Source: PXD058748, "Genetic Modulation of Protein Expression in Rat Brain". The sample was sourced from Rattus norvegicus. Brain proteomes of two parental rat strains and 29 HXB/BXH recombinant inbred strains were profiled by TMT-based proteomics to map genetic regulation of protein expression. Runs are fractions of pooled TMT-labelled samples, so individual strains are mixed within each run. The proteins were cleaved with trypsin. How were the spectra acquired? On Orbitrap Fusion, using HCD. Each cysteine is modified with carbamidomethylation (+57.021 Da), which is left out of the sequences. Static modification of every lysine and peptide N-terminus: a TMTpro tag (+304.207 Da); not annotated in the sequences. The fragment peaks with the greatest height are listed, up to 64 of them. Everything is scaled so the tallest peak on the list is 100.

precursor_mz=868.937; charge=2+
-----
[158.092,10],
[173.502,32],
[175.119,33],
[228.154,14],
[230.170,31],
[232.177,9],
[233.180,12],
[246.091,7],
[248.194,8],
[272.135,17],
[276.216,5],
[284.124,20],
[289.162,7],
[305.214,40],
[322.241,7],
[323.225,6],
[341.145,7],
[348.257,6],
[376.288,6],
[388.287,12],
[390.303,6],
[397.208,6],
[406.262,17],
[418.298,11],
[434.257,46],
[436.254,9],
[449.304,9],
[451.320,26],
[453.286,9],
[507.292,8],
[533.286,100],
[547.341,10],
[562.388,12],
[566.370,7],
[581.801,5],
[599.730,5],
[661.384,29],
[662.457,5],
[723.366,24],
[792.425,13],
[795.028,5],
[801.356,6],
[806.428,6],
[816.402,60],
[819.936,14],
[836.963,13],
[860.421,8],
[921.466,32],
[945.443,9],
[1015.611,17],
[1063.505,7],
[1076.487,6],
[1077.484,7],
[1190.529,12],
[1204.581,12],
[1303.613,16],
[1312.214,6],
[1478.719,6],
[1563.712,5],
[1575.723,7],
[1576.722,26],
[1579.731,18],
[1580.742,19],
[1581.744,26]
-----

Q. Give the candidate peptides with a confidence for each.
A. ELNMEPADLMNR (confidence 99%)

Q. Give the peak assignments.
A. 158.09 = y1-NH3 | 175.12 = y1 | 246.09 = int. NM | 272.14 = y2-NH3 | 284.12 = int. PAD | 289.16 = y2 | 305.21 = cleaved tag | 397.21 = int. PADL | 406.26 = a1 | 434.26 = b1 | 533.29 = y4 | 547.34 = b2 | 661.38 = b3 | 792.43 = b4 | 816.40 = y7 | 860.42 = p-NH3 2+ | 921.47 = b5 | 945.44 = y8 | 1076.49 = y9 | 1077.48 = y9 13C | 1190.53 = y10 | 1204.58 = b8 | 1303.61 = y11